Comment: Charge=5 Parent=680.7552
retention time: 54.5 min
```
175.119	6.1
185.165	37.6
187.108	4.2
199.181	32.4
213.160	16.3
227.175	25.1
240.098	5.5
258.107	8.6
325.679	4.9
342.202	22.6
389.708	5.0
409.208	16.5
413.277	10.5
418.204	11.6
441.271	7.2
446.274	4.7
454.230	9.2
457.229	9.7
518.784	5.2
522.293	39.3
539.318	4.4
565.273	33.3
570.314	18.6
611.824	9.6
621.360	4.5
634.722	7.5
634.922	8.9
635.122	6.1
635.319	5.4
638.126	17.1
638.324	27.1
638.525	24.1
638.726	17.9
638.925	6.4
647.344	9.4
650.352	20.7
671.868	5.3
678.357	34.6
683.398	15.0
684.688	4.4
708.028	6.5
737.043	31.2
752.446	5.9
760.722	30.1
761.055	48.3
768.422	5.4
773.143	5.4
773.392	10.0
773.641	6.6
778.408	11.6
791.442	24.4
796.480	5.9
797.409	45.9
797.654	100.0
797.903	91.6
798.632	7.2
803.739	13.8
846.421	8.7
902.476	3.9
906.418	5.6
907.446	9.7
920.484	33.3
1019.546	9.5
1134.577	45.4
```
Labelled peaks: [(175.119, "y1 +R"), (446.274, "y4 +SLA"), (518.784, "y9++"), (611.824, "y10++ +W"), (647.344, "y11++ +A"), (708.028, "y18+++"), (737.043, "y19+++ +S"), (760.722, "y20+++ +A"), (803.739, "y21+++ +E"), (846.421, "y22+++ +Q"), (638.126, "y28^5"), (213.160, "b2 +VL"), (522.293, "b5 +PPD"), (621.360, "b6 +V"), (1019.546, "y9-NH3"), (185.165, "a2"), (409.208, "int. PPDV"), (635.319, "int. PHESLA"), (650.352, "int. PPDVIQ"), (638.324, "y28^5 M+1"), (638.525, "y28^5 M+2"), (638.726, "y28^5 M+3"), (761.055, "y20+++ M+1")]
What it could be:
* VLPPDVIQQEASALREETEAWARPHESLAR picked at isotope +1 (prob. 90%)
Mods: none | Chemical formula: C148H236N44O48 | Theoretical neutral mass: 3397.7379 Da | Intensity explained: 36% | Protein: Polyamine deacetylase HDAC10 (HDAC10, Q969S8) | Protein positions: 424-453 | Order not fixed by the main ion series: V1-L2, P3-D5, I7-Q8, A13-E19, A22-E26, S27-A29

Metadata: Sample origin: Homo sapiens. The peptide ions were fragmented by HCD.